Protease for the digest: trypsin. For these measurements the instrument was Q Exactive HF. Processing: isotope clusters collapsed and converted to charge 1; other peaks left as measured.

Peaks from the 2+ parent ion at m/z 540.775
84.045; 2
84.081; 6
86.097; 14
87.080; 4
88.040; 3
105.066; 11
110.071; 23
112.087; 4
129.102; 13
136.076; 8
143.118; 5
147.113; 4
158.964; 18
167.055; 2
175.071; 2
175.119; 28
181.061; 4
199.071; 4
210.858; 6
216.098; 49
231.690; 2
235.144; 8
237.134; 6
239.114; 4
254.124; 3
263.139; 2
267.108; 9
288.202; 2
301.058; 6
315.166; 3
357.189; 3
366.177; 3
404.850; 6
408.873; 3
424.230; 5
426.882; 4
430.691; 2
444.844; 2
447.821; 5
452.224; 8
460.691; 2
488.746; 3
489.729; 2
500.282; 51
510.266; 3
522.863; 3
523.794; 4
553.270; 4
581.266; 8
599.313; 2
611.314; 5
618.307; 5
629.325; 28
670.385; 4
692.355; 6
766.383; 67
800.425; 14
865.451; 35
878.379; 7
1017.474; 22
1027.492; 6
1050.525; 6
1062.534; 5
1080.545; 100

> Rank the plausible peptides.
{"SQVHEPLDR": "almost certain, 99%"}

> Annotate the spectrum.
84.05 = E-H2O immonium, 86.10 = L/I immonium, 88.04 = D immonium, 110.07 = H immonium, 112.09 = R-NH3 immonium, 175.12 = y1, 199.07 = b2-NH3, 216.10 = b2, 237.13 = internal VH, 239.11 = internal HE-CO, 267.11 = internal HE, 315.17 = b3, 366.18 = internal VHE, 424.23 = a4, 452.22 = b4, 488.75 = y8-NH3++, 500.28 = y4, 553.27 = a5, 581.27 = b5, 611.31 = y5-H2O, 629.33 = y5, 766.38 = y6, 865.45 = y7, 1080.55 = precursor